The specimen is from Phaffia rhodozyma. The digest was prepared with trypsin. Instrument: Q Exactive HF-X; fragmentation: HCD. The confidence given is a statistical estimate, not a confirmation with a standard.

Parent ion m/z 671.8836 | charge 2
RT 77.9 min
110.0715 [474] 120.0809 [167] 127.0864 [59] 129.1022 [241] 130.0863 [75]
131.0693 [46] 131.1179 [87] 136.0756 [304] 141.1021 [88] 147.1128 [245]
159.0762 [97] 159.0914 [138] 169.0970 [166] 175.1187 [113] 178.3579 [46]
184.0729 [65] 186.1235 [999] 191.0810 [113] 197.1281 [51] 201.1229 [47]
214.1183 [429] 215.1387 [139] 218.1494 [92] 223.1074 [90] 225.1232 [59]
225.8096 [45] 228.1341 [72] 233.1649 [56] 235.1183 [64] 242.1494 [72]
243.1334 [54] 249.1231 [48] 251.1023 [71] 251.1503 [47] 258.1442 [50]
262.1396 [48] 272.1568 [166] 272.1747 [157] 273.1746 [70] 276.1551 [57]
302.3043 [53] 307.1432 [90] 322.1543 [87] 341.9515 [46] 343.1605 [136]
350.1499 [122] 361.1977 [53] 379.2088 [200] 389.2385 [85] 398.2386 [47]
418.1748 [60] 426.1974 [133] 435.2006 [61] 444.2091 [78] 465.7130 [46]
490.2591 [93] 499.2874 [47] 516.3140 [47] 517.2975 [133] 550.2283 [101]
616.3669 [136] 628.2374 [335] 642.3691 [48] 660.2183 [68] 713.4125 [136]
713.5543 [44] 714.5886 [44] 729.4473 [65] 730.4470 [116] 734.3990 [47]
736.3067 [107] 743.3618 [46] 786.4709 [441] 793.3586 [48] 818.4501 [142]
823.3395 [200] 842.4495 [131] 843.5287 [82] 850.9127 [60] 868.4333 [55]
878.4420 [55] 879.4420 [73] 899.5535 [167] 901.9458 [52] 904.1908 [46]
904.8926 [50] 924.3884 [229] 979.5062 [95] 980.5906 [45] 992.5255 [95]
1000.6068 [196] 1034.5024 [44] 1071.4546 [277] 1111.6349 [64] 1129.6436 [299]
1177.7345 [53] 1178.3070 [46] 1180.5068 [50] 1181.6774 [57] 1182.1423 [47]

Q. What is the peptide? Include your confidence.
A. {"NVETLGLVQIEK": "almost certain, 99%"}

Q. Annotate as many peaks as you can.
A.
m/z 147.1128: y1
m/z 276.1551: y2
m/z 389.2385: y3
m/z 517.2975: y4
m/z 616.3669: y5
m/z 729.4473: y6
m/z 786.4709: y7
m/z 899.5535: y8
m/z 1000.6068: y9
m/z 1129.6436: y10
m/z 214.1183: b2
m/z 343.1605: b3
m/z 444.2091: b4
m/z 129.1022: y1-H2O
m/z 130.0863: y1-NH3
m/z 258.1442: y2-H2O
m/z 499.2874: y4-H2O
m/z 1111.6349: y10-H2O
m/z 426.1974: b4-H2O
m/z 186.1235: a2
m/z 398.2386: internal-GLVQ
Apparently also in the isolation window: LQHPAWTAEHLTIANLAK/3 at m/z 672.04, with y2 218.1494, b2 242.1494, b3 379.2088, y5 516.3140, y7 730.4470, y8 843.5287, y9 980.5906, b9 1034.5024